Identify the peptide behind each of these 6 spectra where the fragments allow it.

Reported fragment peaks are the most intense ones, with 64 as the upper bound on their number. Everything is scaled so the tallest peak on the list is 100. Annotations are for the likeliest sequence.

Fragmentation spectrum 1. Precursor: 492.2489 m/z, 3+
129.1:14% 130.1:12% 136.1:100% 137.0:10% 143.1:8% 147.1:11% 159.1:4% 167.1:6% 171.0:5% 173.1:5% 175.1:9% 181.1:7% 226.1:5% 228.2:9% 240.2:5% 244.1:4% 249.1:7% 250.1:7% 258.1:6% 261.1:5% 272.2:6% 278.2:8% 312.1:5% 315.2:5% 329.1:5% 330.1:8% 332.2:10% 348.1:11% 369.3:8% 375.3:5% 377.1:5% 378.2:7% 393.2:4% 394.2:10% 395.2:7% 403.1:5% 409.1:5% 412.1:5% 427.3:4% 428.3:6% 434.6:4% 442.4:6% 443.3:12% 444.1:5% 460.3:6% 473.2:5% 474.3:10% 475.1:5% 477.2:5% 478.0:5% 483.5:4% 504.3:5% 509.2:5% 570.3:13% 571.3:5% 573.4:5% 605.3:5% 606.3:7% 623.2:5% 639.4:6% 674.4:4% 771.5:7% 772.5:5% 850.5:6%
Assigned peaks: 129.1 is y1-H2O, 147.1 is y1, 228.2 is b2, 332.2 is y3, 460.3 is y4, 474.3 is y9-H2O 2+, 509.2 is b5-H3PO4, 573.4 is y5, 606.3 is b6-H3PO4, 674.4 is y6, 771.5 is y7
Proposed sequence: VQTT[Phospho]PPPTIQGQK
How sure: fairly high, 90%
Also possible: VQT[Phospho]TPPPTIQGQK, very low, 5%
Same sequence; the site is what is uncertain.
Modifications: phosphorylation on T4; Protein: AP2-associated protein kinase 1 (Aak1, Q3UHJ0); Protein positions: 601-613; Neutral mass: 1473.725 Da; Residues whose order the peaks leave open: V1-Q2, T3-P6, G11-Q12

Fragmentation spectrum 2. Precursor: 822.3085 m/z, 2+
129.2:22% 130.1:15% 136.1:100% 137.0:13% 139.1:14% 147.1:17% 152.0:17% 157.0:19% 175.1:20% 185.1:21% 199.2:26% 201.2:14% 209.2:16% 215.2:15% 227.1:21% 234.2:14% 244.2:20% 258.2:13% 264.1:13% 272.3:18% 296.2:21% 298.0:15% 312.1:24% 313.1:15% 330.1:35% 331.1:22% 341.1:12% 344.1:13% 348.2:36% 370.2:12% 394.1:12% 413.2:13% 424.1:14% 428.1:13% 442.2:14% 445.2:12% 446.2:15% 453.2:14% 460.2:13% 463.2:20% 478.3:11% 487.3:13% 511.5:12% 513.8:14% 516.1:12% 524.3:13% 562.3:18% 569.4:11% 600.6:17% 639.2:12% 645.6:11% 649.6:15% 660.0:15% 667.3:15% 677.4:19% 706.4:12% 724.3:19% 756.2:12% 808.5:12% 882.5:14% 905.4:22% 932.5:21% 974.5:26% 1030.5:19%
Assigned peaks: 147.1 is y1, 234.2 is y2, 330.1 is y3-H2O, 348.2 is y3, 445.2 is y4-H2O, 446.2 is y4-NH3, 453.2 is y8 2+, 463.2 is y4, 562.3 is y5, 677.4 is y6, 808.5 is y7, 905.4 is y8
Proposed sequence: ESEPES[Phospho]PMDVDNSK
How sure: fairly high, 95%
Also possible: none
Modifications: phosphorylation on S6; Protein: Poly(ADP-ribose) glycohydrolase (Parg, O88622); Protein positions: 292-305; Neutral mass: 1642.602 Da; Residues whose order the peaks leave open: E1-S6

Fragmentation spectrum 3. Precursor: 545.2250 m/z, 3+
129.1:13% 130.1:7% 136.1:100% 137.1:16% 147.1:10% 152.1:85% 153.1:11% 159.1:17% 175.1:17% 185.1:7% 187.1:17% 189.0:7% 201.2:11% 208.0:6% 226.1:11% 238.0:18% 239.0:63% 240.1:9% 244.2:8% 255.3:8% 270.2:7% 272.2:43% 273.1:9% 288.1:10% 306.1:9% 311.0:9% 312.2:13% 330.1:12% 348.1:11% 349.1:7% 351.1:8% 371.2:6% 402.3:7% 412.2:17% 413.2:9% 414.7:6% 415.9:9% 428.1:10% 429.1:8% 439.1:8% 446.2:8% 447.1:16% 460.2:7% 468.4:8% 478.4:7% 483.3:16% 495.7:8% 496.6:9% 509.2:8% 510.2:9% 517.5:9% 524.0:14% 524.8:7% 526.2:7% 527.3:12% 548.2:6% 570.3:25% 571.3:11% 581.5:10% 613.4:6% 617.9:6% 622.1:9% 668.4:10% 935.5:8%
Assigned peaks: 159.1 is a2, 175.1 is y1, 187.1 is b2, 270.2 is b3-H2O, 272.2 is y2, 288.1 is b3, 412.2 is y4-H3PO4, 439.1 is y3, 447.1 is y8 2+, 478.4 is b10-H3PO4 2+, 483.3 is y5-H3PO4, 510.2 is y4, 517.5 is y10-H3PO4 2+, 527.3 is b10 2+, 570.3 is y6-H3PO4, 571.3 is y6-H3PO4 13C, 581.5 is y11-H3PO4 2+ or y5, 668.4 is y6
Proposed sequence: VSTSQAS[Phospho]PQSAAS[Phospho]PR
How sure: medium, 80%
Also possible: VSTS[Phospho]QASPQSAAS[Phospho]PR, very low, 10%
Same sequence; the site is what is uncertain.
Protein: RB1-inducible coiled-coil protein 1 (Rb1cc1, Q9ESK9); Protein positions: 640-654; Neutral mass: 1632.653 Da

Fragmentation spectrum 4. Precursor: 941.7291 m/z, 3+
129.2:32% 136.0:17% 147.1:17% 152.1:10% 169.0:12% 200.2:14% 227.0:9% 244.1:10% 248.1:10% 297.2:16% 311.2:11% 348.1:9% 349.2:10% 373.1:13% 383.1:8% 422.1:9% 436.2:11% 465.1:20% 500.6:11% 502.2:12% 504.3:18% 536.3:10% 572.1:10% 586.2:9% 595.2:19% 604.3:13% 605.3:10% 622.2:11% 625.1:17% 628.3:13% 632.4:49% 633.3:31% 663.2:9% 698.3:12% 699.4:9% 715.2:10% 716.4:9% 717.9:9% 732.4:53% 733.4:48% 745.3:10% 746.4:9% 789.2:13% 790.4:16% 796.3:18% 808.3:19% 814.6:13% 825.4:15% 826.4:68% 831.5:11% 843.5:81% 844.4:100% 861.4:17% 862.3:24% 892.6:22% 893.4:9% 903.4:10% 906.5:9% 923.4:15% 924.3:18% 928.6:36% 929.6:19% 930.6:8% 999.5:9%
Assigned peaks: nothing assigned
Proposed sequence: no peptide assigned
Neutral mass: 2822.165 Da

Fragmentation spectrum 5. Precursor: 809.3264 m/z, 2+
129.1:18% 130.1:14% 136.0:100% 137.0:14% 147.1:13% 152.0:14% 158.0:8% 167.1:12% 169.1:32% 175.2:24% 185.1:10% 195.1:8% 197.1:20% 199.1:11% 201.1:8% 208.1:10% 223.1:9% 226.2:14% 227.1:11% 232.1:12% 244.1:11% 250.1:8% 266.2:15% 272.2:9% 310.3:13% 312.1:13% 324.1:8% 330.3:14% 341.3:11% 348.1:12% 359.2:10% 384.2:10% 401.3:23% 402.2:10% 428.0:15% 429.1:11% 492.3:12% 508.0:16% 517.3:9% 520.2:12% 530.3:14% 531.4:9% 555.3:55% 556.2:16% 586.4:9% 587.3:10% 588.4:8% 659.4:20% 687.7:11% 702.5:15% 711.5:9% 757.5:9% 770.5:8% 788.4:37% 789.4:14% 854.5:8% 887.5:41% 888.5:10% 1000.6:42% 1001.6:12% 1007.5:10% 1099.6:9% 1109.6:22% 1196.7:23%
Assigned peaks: 175.2 is y1, 324.1 is b3-H3PO4, 401.3 is y3, 520.2 is b5-H3PO4, 530.3 is y4, 659.4 is y5, 788.4 is y6, 789.4 is y6 13C, 887.5 is y7, 888.5 is y7 13C, 1000.6 is y8, 1001.6 is y8 13C, 1099.6 is y9, 1196.7 is y10
Proposed sequence: SS[Phospho]S[Phospho]PVLVEEEPER
How sure: low, 45%
Also possible: S[Phospho]SS[Phospho]PVLVEEEPER, low, 40%; S[Phospho]S[Phospho]SPVLVEEEPER, very low, 10%
Same sequence; the site is what is uncertain.
Protein: Phosphatase and actin regulator 4 (Phactr4, Q501J7); Protein positions: 116-128; Neutral mass: 1616.638 Da

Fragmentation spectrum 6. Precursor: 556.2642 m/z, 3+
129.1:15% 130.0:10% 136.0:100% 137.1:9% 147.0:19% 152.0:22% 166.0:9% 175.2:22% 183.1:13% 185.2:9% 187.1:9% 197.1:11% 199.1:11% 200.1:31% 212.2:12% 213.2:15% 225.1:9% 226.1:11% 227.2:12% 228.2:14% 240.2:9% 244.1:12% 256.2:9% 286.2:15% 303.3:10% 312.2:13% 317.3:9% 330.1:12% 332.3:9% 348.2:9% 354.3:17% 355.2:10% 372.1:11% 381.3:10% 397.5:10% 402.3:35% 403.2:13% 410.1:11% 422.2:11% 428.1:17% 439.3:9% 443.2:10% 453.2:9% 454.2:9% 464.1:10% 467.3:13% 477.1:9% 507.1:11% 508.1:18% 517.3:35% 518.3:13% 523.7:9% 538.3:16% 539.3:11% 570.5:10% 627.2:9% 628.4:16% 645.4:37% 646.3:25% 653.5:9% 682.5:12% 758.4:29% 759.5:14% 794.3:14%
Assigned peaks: 175.2 is y1, 200.1 is a2, 228.2 is b2, 286.2 is y2-NH3, 303.3 is y2, 402.3 is y3, 403.2 is y3 13C, 467.3 is b5-H2O, 517.3 is y4, 518.3 is y4 13C, 523.7 is precursor-H3PO4 3+, 628.4 is y5-NH3, 645.4 is y5, 758.4 is y6, 759.5 is y6 13C
Proposed sequence: NLGSINT[Phospho]ELQDVQR
How sure: medium, 80%
Also possible: NLGS[Phospho]INTELQDVQR, very low, 20%
Same sequence; the site is what is uncertain.
Protein: Vesicle-trafficking protein SEC22b (Sec22b, O08547); Protein positions: 134-147; Neutral mass: 1665.771 Da

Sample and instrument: Organism of origin: Mus musculus. Spectra from Orbitrap Fusion Lumos. Low-resolution MS/MS; allow 0.5 m/z on fragment masses.